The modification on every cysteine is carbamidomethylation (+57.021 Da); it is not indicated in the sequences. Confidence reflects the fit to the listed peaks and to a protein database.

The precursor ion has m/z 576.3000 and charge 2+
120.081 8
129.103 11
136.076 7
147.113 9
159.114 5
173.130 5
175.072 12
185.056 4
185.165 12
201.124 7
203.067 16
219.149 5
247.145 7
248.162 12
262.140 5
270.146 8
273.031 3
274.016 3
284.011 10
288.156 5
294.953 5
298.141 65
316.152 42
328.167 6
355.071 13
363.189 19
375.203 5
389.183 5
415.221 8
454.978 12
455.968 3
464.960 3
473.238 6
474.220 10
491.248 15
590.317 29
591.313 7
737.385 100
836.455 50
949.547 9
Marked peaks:
* 147.113 = y1 +K
* 262.140 = y2 +D
* 363.189 = y3 +T
* 491.248 = y4 +Q
* 590.317 = y5 +V
* 737.385 = y6 +F
* 836.455 = y7 +V
* 949.547 = y8 +L
* 203.067 = b2 +DS
* 316.152 = b3 +L
* 415.221 = b4 +V
* 129.103 = y1-H2O
* 473.238 = y4-H2O
* 474.220 = y4-NH3
* 185.056 = b2-H2O
* 298.141 = b3-H2O
* 175.072 = a2
* 288.156 = a3
* 173.130 = internal SL-CO
* 201.124 = internal SL
* 219.149 = internal VF-CO
* 247.145 = internal VF
* 375.203 = internal FVQ
* 120.081 = imm. F
Putative peptide: DSLVFVQTDK
How sure: very strong
Modifications: none | Elemental formula: C51H82N12O18 | Calculated mass: 1150.5870 Da | Bond coverage: 8 of 9 | Protein match: Alpha-2-macroglobulin (A2M, P01023) | Residues: 126-135 | Organism: Homo sapiens | Neutral mass: 1150.585 Da | Residues whose order the peaks leave open: D1-S2

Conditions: Source species: Homo sapiens. Which fragmentation method? HCD.